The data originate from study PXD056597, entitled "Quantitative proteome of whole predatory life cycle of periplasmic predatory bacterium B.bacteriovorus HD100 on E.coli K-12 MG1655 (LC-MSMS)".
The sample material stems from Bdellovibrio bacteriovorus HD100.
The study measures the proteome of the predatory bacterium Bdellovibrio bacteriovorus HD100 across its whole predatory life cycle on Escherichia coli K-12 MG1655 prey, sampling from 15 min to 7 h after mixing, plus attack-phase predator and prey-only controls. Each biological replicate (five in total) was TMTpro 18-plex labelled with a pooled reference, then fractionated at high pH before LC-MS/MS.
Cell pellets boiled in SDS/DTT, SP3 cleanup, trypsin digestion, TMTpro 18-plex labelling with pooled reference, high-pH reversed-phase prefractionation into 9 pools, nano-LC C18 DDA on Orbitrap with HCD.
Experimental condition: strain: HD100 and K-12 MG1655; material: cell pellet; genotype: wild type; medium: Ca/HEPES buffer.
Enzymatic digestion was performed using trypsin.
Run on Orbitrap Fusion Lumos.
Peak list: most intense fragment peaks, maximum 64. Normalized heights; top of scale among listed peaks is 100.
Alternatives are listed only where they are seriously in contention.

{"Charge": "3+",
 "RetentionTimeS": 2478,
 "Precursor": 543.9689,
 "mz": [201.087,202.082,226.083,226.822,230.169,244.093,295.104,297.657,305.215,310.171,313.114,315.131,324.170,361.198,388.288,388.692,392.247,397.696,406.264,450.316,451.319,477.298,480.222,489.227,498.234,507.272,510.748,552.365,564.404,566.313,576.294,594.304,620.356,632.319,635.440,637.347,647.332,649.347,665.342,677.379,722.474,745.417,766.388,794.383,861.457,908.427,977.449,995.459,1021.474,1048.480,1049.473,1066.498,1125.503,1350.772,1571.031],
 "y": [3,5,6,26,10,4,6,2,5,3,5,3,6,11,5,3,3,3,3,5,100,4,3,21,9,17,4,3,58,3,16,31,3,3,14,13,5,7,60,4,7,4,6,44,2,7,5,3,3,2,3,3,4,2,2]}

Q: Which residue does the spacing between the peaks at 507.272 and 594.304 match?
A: The residue mass of serine (S) is 87.032, which matches the gap of 87.032.

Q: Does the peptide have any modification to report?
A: Yes, it bears a TMTpro tag on the N-terminus and a TMTpro tag on K10.

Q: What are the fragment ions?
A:
451.32,y1
564.40,y2
635.44,y3
722.47,y4
392.25,b1
507.27,b2
594.30,b3
665.34,b4
794.38,b5
908.43,b6
995.46,b7
1066.50,b8
576.29,b3-H2O
647.33,b4-H2O
977.45,b7-H2O
1048.48,b8-H2O
1049.47,b8-NH3
566.31,a3
637.35,a4
766.39,a5
201.09,internal-AE
202.08,internal-NS
226.08,internal-EN-H2O
244.09,internal-EN
315.13,internal-AEN
305.22,intact tag

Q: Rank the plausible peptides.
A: {"[+304.2071]-SDSAENSAIK[+304.2071]": "99%"}

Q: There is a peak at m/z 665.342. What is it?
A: The ion b4 accounts for m/z 665.342: the first 4 residues (SDSA), charge 1+.

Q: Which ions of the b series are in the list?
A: b1, b2, b3, b4, b5, b6, b7 and b8.

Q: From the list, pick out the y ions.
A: y1, y2, y3 and y4.